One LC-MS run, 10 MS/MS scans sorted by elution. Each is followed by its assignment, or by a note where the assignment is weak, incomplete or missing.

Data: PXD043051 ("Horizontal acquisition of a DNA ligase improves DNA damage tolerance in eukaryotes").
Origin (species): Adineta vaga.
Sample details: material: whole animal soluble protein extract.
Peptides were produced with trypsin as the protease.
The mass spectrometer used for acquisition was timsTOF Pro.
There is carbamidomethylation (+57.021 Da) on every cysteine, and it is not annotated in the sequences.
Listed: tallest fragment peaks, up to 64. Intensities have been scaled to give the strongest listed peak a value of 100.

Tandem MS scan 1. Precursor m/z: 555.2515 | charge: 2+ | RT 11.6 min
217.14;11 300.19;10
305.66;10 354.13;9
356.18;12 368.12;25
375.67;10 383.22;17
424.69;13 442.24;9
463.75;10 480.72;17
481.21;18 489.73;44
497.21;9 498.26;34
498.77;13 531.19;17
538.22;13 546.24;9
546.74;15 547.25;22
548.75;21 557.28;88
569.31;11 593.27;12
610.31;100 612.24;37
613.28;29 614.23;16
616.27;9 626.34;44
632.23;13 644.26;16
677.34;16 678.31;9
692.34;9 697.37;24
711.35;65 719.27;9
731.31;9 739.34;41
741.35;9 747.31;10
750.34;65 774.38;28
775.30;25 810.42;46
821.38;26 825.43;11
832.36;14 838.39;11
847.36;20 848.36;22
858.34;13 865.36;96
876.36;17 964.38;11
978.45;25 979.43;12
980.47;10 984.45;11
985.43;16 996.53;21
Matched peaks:
- y4, 498.26
- y5 +D, 613.28
- y6 +H, 750.34
- y6²⁺, 375.67
- y7 +D, 865.36
- y8 +L, 978.45
- y8²⁺, 489.73
- b4, 497.21
- b5 +D, 612.24
- b6 +Y, 775.30
- b7 +T, 876.36
- y7-H2O, 847.36
- y7-NH3, 848.36
- y8-H2O²⁺, 480.72
- b7-H2O, 858.34
- a2, 217.14
- a6, 747.31
- parent-H2O²⁺, 546.24
- parent-NH3²⁺, 546.74
- internal DHD, 368.12
- internal LDHD, 481.21
Rank 1: MLDHDYTSK - 99%
Likely co-fragmented peptide: ISVVTPSHNR, charge 2, m/z 555.31; its peaks: b3 300.19, y5 610.31, y6 711.35, y7 810.42

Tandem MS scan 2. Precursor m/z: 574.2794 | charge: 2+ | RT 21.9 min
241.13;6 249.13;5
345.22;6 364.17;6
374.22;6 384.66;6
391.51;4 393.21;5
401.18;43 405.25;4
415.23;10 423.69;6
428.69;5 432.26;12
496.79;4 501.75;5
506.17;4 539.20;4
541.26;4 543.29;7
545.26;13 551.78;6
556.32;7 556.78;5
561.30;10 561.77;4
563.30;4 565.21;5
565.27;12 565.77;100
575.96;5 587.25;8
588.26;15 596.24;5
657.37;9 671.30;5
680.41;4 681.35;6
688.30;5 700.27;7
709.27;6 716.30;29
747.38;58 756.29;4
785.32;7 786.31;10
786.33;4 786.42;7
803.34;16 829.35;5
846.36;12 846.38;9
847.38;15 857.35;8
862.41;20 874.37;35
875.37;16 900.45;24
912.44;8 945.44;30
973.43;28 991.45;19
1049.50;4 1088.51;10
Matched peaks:
- y3 +AVR, 345.22
- y4 +S, 432.26
- y5 +E, 561.30
- y6 +W, 747.38
- y7 +D, 862.41
- y8 +E, 991.45
- b3 +RED, 401.18
- b4 +W, 587.25
- b5 +E, 716.30
- b6 +S, 803.34
- b7 +A, 874.37
- b8 +V, 973.43
- y4-NH3, 415.23
- y5-H2O, 543.29
- b6-H2O, 785.32
- b6-NH3, 786.31
- b7-NH3, 857.35
- b7-H2O²⁺, 428.69
- a5, 688.30
- a8, 945.44
- parent-H2O²⁺, 565.27
- parent-NH3²⁺, 565.77
Rank 1: REDWESAVR - 99%

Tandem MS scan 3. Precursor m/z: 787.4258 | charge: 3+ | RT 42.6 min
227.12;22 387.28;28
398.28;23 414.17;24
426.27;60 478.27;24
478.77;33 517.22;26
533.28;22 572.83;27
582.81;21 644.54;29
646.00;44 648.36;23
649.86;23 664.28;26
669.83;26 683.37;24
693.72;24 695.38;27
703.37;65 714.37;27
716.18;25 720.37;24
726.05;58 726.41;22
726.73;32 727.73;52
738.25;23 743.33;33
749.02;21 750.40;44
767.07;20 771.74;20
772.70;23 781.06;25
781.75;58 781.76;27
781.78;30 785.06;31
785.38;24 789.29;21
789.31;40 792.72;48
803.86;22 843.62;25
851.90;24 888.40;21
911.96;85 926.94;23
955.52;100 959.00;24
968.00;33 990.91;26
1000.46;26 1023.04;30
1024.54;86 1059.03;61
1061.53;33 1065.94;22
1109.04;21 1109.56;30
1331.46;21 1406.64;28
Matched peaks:
- y3 +IVR, 387.28
- y8, 955.52
- y8²⁺, 478.27
- y16²⁺, 968.00
- y17²⁺ +L, 1024.54
- y17³⁺, 683.37
- y18³⁺ +Q, 726.05
- b4, 426.27
- b12²⁺, 703.37
- y9-H2O²⁺, 533.28
- y16-H2O²⁺, 959.00
- b10-H2O²⁺, 572.83
- a4, 398.28
- parent-NH3³⁺, 781.75
Rank 1: LAQLIDDKKHDQPEVQDIVR - 60%

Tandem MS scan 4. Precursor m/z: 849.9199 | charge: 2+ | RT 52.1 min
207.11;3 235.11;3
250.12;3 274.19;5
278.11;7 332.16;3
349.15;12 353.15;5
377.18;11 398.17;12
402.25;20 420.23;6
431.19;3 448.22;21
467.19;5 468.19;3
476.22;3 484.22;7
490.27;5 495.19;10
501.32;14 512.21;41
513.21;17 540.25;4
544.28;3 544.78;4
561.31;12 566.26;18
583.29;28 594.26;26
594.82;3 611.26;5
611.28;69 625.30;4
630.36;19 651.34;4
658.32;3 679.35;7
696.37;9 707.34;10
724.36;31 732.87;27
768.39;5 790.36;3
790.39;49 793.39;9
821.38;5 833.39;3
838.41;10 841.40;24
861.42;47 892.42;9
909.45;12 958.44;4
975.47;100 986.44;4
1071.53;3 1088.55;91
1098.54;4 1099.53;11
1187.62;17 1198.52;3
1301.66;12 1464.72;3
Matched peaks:
- y2 +VR, 274.19
- y3 +Q, 402.25
- y4 +V, 501.32
- y5 +E, 630.36
- y6 +C, 790.39
- y7 +A, 861.42
- y8 +N, 975.47
- y9 +I, 1088.55
- y9²⁺, 544.78
- y10 +V, 1187.62
- y11 +N, 1301.66
- y11²⁺, 651.34
- y12 +Y, 1464.72
- y12²⁺, 732.87
- y13²⁺ +A, 768.39
- b2 +YA, 235.11
- b3 +Y, 398.17
- b4 +N, 512.21
- b5 +V, 611.28
- b6 +I, 724.36
- b7 +N, 838.41
- b8 +A, 909.45
- b10 +CE, 1198.52
- y8-NH3, 958.44
- y9-NH3, 1071.53
- b4-NH3, 495.19
- b5-NH3, 594.26
- b6-NH3, 707.34
- b7-NH3, 821.38
- b8-NH3, 892.42
- a2, 207.11
- a4, 484.22
- a5, 583.29
- a6, 696.37
- parent-NH3²⁺, 841.40
- internal YN-CO, 250.12
- internal YN, 278.11
- internal AYN, 349.15
- internal YNV, 377.18
- internal AYNV, 448.22
- internal YNVI, 490.27
Rank 1: YAYNVINACEVQVR - 99%

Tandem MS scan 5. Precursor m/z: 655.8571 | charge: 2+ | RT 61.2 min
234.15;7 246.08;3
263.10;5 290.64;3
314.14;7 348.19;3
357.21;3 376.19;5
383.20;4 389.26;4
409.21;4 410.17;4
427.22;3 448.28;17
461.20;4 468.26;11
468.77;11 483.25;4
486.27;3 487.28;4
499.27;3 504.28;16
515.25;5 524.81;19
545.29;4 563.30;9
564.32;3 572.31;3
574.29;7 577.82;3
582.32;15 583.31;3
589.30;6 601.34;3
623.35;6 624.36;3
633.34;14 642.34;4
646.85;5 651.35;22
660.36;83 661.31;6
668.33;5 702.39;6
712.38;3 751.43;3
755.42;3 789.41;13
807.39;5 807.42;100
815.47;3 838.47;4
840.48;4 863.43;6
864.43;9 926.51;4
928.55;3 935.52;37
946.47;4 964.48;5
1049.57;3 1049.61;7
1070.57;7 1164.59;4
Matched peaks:
- y2 +SK, 234.15
- y4 +TL, 448.28
- y5 +D, 563.30
- y6 +P, 660.36
- y7 +F, 807.42
- y8 +K, 935.52
- y8²⁺, 468.26
- y9²⁺ +I, 524.81
- y10²⁺ +D, 582.32
- b2 +FD, 263.10
- b4 +IK, 504.28
- b5 +F, 651.35
- b7 +PD, 863.43
- b8 +T, 964.48
- b10 +LS, 1164.59
- y5-H2O, 545.29
- y6-H2O, 642.34
- y7-H2O, 789.41
- b4-H2O, 486.27
- b5-H2O, 633.34
- b8-H2O, 946.47
- b10-NH3²⁺, 574.29
- a3, 348.19
- a5, 623.35
- parent-H2O²⁺, 646.85
- internal PDT, 314.14
- internal DIK, 357.21
- internal FPDT, 461.20
Rank 1: FDIKFPDTLSK - 99%

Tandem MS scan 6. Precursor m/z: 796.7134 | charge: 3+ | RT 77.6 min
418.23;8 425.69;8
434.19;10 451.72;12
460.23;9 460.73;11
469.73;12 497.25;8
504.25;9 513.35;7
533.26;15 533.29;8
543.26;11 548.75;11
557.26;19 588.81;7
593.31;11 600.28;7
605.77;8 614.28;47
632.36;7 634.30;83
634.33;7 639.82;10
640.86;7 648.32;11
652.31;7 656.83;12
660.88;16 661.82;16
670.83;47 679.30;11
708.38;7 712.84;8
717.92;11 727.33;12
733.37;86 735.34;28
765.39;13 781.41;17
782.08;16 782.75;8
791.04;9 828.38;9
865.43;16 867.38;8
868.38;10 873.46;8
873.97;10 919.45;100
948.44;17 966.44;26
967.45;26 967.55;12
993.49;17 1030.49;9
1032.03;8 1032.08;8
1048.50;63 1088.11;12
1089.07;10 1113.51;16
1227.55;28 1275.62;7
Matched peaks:
- y4, 418.23
- y5 +D, 533.26
- y6 +T, 634.30
- y7 +V, 733.37
- y8 +W, 919.45
- y8²⁺, 460.23
- y9 +E, 1048.50
- y11 +NI, 1275.62
- b5, 593.31
- b7 +NC, 867.38
- b7²⁺, 434.19
- b8 +V, 966.44
- b9 +F, 1113.51
- b9²⁺, 557.26
- b10 +N, 1227.55
- b10²⁺, 614.28
- b11²⁺ +I, 670.83
- b12²⁺ +E, 735.34
- b13²⁺ +W, 828.38
- y8-NH3²⁺, 451.72
- y9-H2O, 1030.49
- b8-H2O, 948.44
- b9-NH3²⁺, 548.75
- b10-NH3²⁺, 605.77
- b11-H2O²⁺, 661.82
- parent-NH3³⁺, 791.04
- internal FNIE, 504.25
- b8 13C, 967.45
Rank 1: ENIVHNCVFNIEWVTDAAEK - 99%

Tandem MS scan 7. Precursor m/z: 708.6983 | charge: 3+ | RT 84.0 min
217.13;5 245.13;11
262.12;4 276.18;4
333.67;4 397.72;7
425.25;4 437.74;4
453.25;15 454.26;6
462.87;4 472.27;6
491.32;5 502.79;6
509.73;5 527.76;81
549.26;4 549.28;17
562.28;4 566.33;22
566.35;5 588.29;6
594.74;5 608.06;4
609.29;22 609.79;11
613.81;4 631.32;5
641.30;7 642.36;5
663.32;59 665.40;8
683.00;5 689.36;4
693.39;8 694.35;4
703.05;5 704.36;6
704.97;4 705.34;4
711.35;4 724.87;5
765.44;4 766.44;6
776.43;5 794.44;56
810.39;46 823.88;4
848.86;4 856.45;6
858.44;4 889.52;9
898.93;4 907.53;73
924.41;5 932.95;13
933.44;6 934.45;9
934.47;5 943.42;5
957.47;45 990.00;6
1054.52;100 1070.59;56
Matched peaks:
- y4, 549.28
- y5 +N, 663.32
- y6 +F, 810.39
- y7 +F, 957.47
- y8 +P, 1054.52
- y8²⁺, 527.76
- y9²⁺ +Y, 609.29
- b4, 453.25
- b5 +I, 566.33
- b6 +V, 665.40
- b7 +E, 794.44
- b7²⁺, 397.72
- b8 +L, 907.53
- b8²⁺, 454.26
- b9 +Y, 1070.59
- b7-H2O, 776.43
- b8-H2O, 889.52
- a4, 425.25
- a7, 766.44
- internal PF-CO, 217.13
- internal PF, 245.13
- internal FN, 262.12
Rank 1: TITHIVELYPFFNCLTR - 90%

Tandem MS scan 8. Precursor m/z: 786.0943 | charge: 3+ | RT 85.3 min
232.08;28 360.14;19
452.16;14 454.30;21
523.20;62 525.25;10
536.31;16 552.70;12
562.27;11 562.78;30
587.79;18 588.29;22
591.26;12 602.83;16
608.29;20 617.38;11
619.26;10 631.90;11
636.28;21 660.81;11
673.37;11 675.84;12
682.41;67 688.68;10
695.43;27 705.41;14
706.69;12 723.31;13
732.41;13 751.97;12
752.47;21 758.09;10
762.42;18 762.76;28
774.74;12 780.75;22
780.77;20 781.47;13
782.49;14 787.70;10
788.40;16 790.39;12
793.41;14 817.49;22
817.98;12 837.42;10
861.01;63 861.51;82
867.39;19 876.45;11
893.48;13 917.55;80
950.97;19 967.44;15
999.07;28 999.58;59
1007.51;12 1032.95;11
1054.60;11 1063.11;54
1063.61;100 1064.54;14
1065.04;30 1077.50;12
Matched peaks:
- y6, 682.41
- y7 +V, 781.47
- y11²⁺, 617.38
- y12²⁺ +R, 695.43
- y13²⁺ +L, 751.97
- y14²⁺ +M, 817.49
- y15²⁺ +S, 861.01
- y16²⁺ +L, 917.55
- y17²⁺ +Y, 999.07
- y18²⁺ +Q, 1063.11
- y19³⁺ +C, 762.42
- b2 +AC, 232.08
- b3 +Q, 360.14
- b4 +Y, 523.20
- b5 +L, 636.28
- b6 +S, 723.31
- b8 +ML, 967.44
- b9²⁺ +R, 562.27
- b13²⁺, 788.40
- y18-NH3²⁺, 1054.60
- b5-NH3, 619.26
- a5, 608.29
- internal CQY, 452.16
- internal PPIVE, 536.31
- y13²⁺ 13C, 752.47
- y19³⁺ 13C, 762.76
- y15²⁺ 13C, 861.51
- y18²⁺ 13C, 1063.61
Rank 1: ACQYLSMLRPELIVPPIVEK - 99%

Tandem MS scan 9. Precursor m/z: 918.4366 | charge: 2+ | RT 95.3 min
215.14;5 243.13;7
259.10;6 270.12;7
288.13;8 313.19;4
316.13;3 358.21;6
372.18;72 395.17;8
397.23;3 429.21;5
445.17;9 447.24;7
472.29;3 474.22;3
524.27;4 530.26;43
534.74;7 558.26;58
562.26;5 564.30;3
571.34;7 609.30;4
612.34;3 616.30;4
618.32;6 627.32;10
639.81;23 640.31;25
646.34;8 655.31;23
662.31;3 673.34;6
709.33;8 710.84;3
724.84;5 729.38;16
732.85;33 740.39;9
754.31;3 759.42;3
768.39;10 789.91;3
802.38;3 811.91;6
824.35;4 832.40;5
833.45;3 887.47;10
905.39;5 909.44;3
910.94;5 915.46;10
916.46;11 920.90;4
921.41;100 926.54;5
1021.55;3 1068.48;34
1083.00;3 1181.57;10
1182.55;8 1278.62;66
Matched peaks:
- y3 +NWK, 447.24
- y4 +D, 562.26
- y5 +F, 709.33
- y6 +D, 824.35
- y7 +P, 921.41
- y8 +F, 1068.48
- y8²⁺, 534.74
- y9 +L, 1181.57
- y10 +P, 1278.62
- y10²⁺, 639.81
- y11²⁺ +W, 732.85
- b2 +LE, 243.13
- b3 +E, 372.18
- b4 +W, 558.26
- b5 +P, 655.31
- b6 +L, 768.39
- b7 +F, 915.46
- a2, 215.14
- a4, 530.26
- a5, 627.32
- a7, 887.47
- parent-H2O²⁺, 909.44
- internal EE, 259.10
- internal PLF, 358.21
- internal WPL, 397.23
- internal EEW, 445.17
- y10²⁺ 13C, 640.31
- b7 13C, 916.46
Rank 1: LEEWPLFPDFDNWK - 99%

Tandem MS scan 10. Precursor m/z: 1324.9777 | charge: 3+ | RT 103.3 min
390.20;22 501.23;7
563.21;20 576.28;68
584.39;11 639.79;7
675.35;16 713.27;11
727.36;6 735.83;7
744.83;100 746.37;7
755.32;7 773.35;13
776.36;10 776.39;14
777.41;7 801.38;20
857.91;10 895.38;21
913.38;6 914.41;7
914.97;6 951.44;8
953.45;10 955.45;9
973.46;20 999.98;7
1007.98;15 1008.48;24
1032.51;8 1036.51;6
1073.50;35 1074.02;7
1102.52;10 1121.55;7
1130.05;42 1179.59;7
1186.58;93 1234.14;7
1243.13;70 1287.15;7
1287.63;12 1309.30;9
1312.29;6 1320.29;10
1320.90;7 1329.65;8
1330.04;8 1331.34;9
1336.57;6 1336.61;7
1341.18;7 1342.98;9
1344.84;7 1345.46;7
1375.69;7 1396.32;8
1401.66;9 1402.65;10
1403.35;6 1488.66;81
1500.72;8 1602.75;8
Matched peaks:
- y3 +NEK, 390.20
- y4 +W, 576.28
- y5 +V, 675.35
- y6 +T, 776.39
- y8 +QQ, 1032.51
- y12²⁺, 744.83
- y13²⁺ +I, 801.38
- y14²⁺ +L, 857.91
- y17²⁺ +LML, 1036.51
- y21²⁺, 1243.13
- y26²⁺, 1500.72
- b5, 563.21
- b7 +PI, 773.35
- b9 +SI, 973.46
- b10 +E, 1102.52
- b13 +EAV, 1401.66
- b14 +S, 1488.66
- y12-H2O²⁺, 735.83
- b9-H2O, 955.45
- internal PDEDQQ, 713.27
Rank 1: EDGFNPISIEEAVSQGDILMLLIPDEDQQTVWNEK - 90%